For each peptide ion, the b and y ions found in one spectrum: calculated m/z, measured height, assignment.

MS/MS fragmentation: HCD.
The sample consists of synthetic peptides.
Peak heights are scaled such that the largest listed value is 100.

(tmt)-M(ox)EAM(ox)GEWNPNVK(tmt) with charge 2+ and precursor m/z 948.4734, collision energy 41
376.276 = 66 y1+
377.206 = 8 b1+
475.344 = 28 y2+
506.248 = 7 b2+
577.285 = 5 b3+
589.387 = 10 y3+
660.334 = 5 y9++
686.440 = 100 y4+
800.483 = 17 y5+
910.385 = 2 b6+
986.562 = 8 y6+
1115.605 = 2 y7+
1172.626 = 6 y8+

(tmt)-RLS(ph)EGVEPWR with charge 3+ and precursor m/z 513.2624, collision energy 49
175.119 = 100 y1+
193.639 = 69 b1++
229.629 = 4 y3++
250.181 = 4 b2++
361.198 = 16 y2+
386.271 = 18 b1+
426.713 = 4 b5++
458.251 = 74 y3+
499.355 = 4 b2+
587.294 = 11 y4+
686.362 = 5 y5+
743.383 = 9 y6+

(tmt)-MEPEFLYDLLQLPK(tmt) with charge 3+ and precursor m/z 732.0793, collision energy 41
237.168 = 4 y2++
361.211 = 5 b1+
376.276 = 23 y1+
473.328 = 100 y2+
490.253 = 23 b2+
586.413 = 10 y3+
587.306 = 1 b3+
714.471 = 6 y4+
716.349 = 37 b4+
827.555 = 2 y5+
863.417 = 47 b5+
976.501 = 20 b6+
1139.564 = 2 b7+
1254.591 = 17 b8+
1367.675 = 2 b9+

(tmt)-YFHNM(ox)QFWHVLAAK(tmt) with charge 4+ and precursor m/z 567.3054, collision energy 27
316.221 = 3 y4++
339.184 = 7 b3++
365.755 = 3 y5++
376.276 = 20 y1+
396.206 = 7 b4++
434.284 = 3 y6++
447.313 = 41 y2+
469.723 = 5 b5++
512.906 = 100 b9+++
518.350 = 81 y3+
530.620 = 2 y11+++
533.753 = 3 b6++
540.302 = 2 b2+
545.929 = 61 b10+++
583.624 = 35 b11+++
607.287 = 29 b7++
630.982 = 3 b13+++
631.434 = 77 y4+
664.887 = 2 y9++
677.361 = 6 b3+
700.326 = 13 b8++
730.502 = 9 y5+
738.405 = 3 y10++
768.856 = 36 b9++
795.427 = 2 y11++
818.390 = 3 b10++